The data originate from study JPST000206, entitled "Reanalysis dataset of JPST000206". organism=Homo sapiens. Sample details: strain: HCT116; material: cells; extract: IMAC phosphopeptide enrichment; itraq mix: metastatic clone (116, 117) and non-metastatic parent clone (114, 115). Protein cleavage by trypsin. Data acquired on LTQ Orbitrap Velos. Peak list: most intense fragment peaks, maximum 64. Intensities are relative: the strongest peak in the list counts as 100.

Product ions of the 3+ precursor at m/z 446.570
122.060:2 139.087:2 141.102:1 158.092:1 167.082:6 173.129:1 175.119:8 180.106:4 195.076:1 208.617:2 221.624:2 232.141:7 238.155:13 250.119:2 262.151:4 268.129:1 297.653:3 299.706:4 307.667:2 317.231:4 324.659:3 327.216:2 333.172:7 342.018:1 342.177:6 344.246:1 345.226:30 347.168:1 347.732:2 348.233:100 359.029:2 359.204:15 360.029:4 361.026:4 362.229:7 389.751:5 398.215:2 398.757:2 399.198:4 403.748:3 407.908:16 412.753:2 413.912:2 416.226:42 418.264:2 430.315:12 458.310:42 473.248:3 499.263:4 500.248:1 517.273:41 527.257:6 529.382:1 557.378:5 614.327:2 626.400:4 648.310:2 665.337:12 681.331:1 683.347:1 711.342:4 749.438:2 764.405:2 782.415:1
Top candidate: [iTRAQ4plex]-SILVS[Phospho]PTGPSR - 99%
Modified residues: an iTRAQ 4-plex tag on the N-terminus and phosphorylation on S5
Molecular formula: C52[13C]3H97N15[15N]O20P
Share of listed intensity explained: 52%
Bond coverage: 10 of 10
Protein's organism: Homo sapiens
Stretches of unproven order: none
Assigned peaks: 416.23 (y4), 458.31 (b3), 517.27 (y5), 345.23 (b2), 359.20 (y3), 430.32 (a3), 175.12 (y1), 232.14 (b1), 342.18 (y3-NH3), 557.38 (b4), 180.11 (y3 2+), 626.40 (b5-H3PO4), 317.23 (a2), 499.26 (y5-H2O), 262.15 (y2), 399.20 (y4-NH3), 307.67 (y6 2+), 614.33 (y6), 413.91 (prec-H3PO4 3+), 208.62 (y4 2+), 398.22 (y4-H2O), 327.22 (b2-H2O), 500.25 (y5-NH3), 683.35 (y7-H3PO4), 782.42 (y8-H3PO4), 158.09 (y1-NH3), 529.38 (a4)